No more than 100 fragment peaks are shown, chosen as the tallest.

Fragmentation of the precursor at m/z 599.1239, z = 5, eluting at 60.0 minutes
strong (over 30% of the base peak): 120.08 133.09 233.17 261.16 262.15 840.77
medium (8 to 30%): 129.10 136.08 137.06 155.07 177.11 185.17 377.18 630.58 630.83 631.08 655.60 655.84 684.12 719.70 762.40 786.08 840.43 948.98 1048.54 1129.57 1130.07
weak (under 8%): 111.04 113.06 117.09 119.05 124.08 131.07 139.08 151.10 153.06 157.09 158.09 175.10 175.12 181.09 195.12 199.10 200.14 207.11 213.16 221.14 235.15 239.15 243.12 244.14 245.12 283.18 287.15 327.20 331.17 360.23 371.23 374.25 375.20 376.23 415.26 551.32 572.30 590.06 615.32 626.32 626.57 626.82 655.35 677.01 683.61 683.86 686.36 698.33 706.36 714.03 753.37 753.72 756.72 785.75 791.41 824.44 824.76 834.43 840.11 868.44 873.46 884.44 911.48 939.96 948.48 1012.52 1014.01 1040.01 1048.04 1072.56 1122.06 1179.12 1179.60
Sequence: LFLVYAKQWWREYLQIRPSHN(+0.98)SR (0.99)
Calculated mass: 2990.5668 Da
Mass error: +5.5 ppm
Explained intensity: 42%
Bonds covered: 12 of 22
Source protein: Centrosomal protein of 76 kDa (CEP76, Q8TAP6)
Precursor neutral mass: 2990.583 Da
Order not fixed by the main ion series: L1-F2, W9-E12, Y13-R17, P18-H20
Assigned peaks:
y1	175.12
y2	262.15
y3	377.18
y6	698.33
y11++	686.36
y15+++	677.01
y16+++	719.70
y17+++	762.40
y18+++	786.08
y19+++	840.43
y20+++	873.46
b2	261.16
b3	374.25
y1-NH3	158.09
y2-H2O	244.14
y2-NH3	245.12
a2	233.17
int. FLV	360.23
int. LVY	376.23
immonium F	120.08
immonium Y	136.08
y19+++ iso1	840.77

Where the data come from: The analysed material came from Homo sapiens. Enzyme used for proteolysis: trypsin. Fragmented by HCD.